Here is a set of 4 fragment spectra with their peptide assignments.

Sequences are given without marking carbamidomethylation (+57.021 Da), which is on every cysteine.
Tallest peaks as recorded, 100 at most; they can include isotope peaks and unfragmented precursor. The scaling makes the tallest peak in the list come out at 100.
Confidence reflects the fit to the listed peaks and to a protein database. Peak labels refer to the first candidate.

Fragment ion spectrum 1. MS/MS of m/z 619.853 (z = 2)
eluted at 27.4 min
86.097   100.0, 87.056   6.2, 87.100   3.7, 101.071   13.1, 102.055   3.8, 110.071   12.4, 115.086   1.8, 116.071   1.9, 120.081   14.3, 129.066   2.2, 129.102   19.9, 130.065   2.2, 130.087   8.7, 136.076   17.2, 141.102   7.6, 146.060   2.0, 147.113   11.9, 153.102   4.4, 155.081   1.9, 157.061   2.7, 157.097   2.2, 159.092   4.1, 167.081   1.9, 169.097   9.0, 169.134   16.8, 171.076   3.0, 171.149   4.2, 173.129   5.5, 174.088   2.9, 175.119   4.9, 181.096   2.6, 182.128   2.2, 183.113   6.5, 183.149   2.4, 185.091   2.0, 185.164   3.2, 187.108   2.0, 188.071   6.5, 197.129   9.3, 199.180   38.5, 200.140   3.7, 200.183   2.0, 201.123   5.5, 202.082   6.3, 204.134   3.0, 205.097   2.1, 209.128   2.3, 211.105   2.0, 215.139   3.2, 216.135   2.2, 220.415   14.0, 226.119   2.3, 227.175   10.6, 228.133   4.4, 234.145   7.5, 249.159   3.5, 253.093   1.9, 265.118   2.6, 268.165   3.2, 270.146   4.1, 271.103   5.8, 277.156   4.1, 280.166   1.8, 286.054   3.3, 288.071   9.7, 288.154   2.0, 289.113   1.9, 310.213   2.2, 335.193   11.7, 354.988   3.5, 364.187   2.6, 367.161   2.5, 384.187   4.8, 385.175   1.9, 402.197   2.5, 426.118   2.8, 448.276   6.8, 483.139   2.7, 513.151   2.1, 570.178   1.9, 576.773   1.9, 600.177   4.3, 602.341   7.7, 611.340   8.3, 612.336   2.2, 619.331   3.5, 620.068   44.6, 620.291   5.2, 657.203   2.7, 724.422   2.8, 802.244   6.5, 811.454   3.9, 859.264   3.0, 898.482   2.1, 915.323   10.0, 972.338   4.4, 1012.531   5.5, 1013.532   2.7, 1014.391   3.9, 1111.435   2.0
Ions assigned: 147.11 is y1, 234.15 is y2, 335.19 is y3, 448.28 is y4, 611.34 is y5, 724.42 is y6, 811.45 is y7, 898.48 is y8, 1012.53 is y9, 227.18 is b2, 129.10 is y1-H2O, 130.09 is y1-NH3, 216.14 is y2-H2O, 199.18 is a2, 270.15 is internal-SSL-H2O, 271.10 is internal-NSS-H2O, 288.15 is internal-SSL, 289.11 is internal-NSS, 364.19 is internal-SLY, 402.20 is internal-LNSS, 86.10 is imm(L/I), 87.06 is imm(N), 136.08 is imm(Y), 87.10 is imm(L/I) isotope, 200.18 is a2 isotope, 1013.53 is y9 isotope
Ranking:
#1 LLNSSLYLTSK (confident)

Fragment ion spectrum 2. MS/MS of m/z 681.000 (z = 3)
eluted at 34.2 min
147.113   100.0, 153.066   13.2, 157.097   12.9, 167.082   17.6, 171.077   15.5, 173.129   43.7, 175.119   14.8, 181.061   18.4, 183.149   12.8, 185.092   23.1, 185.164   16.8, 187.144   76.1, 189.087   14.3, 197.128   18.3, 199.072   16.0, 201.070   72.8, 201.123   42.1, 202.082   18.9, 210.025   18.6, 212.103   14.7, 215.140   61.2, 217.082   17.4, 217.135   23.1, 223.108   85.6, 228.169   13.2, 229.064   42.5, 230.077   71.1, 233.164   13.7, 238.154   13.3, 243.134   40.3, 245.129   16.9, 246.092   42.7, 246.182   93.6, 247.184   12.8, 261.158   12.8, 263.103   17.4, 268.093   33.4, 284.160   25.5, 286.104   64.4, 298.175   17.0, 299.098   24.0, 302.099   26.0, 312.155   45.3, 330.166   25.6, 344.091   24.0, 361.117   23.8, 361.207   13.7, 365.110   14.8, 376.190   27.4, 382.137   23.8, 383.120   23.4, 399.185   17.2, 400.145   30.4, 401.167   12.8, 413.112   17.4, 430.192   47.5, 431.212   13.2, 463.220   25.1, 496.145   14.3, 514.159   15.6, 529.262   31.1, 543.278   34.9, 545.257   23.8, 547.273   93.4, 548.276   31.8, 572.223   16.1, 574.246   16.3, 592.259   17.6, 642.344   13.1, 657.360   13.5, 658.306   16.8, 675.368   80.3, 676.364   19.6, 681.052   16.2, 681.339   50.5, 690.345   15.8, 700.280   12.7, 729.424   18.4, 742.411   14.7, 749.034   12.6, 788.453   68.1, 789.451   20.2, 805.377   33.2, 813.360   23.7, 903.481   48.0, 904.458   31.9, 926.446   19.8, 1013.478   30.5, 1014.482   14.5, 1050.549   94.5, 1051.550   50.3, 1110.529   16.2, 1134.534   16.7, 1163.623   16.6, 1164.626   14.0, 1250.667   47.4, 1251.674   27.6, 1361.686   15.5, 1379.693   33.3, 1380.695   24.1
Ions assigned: 147.11 is y1, 246.18 is y2, 361.21 is y3, 547.27 is y5, 675.37 is y6, 788.45 is y7, 903.48 is y8, 1050.55 is y9, 1163.62 is y10, 1250.67 is y11, 1379.69 is y12, 246.09 is b2, 361.12 is b3, 228.17 is y2-H2O, 529.26 is y5-H2O, 657.36 is y6-H2O, 1361.69 is y12-H2O, 229.06 is b2-NH3, 344.09 is b3-NH3, 302.10 is internal-GED, 312.16 is internal-IES-H2O, 330.17 is internal-IES, 376.19 is internal-IFD, 401.17 is internal-GEDV, 430.19 is internal-KGED, 431.21 is internal-STIE, 463.22 is internal-SIFD, 247.18 is y2 isotope, 548.28 is y5 isotope, 789.45 is y7 isotope, 1051.55 is y9 isotope, 1164.63 is y10 isotope, 1251.67 is y11 isotope, 1380.70 is y12 isotope
Ranking:
#1 MNDSTIESIFDIKGEDVK (confident)

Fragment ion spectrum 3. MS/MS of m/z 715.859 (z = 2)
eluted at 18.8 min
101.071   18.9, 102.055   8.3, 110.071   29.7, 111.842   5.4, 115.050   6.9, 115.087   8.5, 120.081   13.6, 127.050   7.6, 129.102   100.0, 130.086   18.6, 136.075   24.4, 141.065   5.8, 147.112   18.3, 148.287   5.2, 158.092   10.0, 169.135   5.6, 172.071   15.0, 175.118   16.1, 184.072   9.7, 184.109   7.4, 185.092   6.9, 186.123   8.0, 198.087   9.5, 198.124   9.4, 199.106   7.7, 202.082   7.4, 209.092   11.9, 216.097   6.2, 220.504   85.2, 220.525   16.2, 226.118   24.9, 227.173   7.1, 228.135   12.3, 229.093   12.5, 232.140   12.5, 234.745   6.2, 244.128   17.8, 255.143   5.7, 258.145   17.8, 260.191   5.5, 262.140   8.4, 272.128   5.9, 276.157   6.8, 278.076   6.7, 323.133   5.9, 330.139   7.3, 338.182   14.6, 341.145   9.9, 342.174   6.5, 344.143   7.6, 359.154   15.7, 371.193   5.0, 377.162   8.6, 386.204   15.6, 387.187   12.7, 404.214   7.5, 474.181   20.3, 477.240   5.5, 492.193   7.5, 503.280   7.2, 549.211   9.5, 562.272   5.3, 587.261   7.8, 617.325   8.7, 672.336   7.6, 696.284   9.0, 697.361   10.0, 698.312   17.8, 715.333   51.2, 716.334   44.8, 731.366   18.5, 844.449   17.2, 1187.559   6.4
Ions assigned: 147.11 is y1, 276.16 is y2, 404.21 is y3, 503.28 is y4, 617.33 is y5, 731.37 is y6, 844.45 is y7, 244.13 is b2, 359.15 is b3, 474.18 is b4, 587.26 is b5, 129.10 is y1-H2O, 130.09 is y1-NH3, 258.15 is y2-H2O, 386.20 is y3-H2O, 387.19 is y3-NH3, 226.12 is b2-H2O, 341.15 is b3-H2O, 342.17 is internal-INN, 344.14 is internal-DDI, 101.07 is imm(Q), 102.06 is imm(E)
Ranking:
#1 DKDDIINNVQEK (confident)

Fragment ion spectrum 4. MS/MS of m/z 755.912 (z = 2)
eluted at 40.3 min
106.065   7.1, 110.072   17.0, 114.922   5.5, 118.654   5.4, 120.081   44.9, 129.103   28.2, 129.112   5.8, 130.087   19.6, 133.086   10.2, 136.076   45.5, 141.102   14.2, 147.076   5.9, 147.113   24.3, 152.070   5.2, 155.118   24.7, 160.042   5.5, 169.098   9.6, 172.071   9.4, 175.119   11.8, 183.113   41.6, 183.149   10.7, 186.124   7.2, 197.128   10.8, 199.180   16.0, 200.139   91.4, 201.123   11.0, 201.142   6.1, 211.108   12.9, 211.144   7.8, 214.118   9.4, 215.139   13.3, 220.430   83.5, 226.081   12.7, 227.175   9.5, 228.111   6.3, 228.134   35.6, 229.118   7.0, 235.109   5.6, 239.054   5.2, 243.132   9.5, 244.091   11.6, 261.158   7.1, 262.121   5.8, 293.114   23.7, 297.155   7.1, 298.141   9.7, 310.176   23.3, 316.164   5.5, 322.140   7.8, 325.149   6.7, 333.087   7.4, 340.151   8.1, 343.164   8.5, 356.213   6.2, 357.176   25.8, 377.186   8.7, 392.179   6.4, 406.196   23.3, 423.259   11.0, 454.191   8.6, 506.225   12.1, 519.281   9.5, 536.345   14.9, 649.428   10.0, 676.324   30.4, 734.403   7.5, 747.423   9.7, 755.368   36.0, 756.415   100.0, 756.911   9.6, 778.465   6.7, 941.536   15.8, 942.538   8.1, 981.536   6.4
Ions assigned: 147.11 is y1, 310.18 is y2, 423.26 is y3, 536.35 is y4, 649.43 is y5, 778.47 is y6, 941.54 is y7, 228.13 is b2, 357.18 is b3, 129.10 is y1-H2O, 130.09 is y1-NH3, 211.11 is b2-NH3, 340.15 is b3-NH3, 454.19 is b4-NH3, 200.14 is a2, 392.18 is internal-VYE, 406.20 is internal-YEI, 506.23 is internal-ENVY, 519.28 is internal-YEIL, 136.08 is imm(Y), 201.14 is a2 isotope, 942.54 is y7 isotope
Ranking:
#1 NLENVYEILLYK (confident)

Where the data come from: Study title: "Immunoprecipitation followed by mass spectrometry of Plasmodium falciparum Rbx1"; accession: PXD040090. In terms of species, the sample is from Plasmodium falciparum 3D7. The sample: genotype: episomal PfRbx1-myc expression; treatment: Myc-Trap immunoprecipitation; extract: anti-Myc immunoprecipitate eluate. Proteins were subjected to digestion with trypsin. For these measurements the instrument was Q Exactive HF and fragmentation was done by HCD.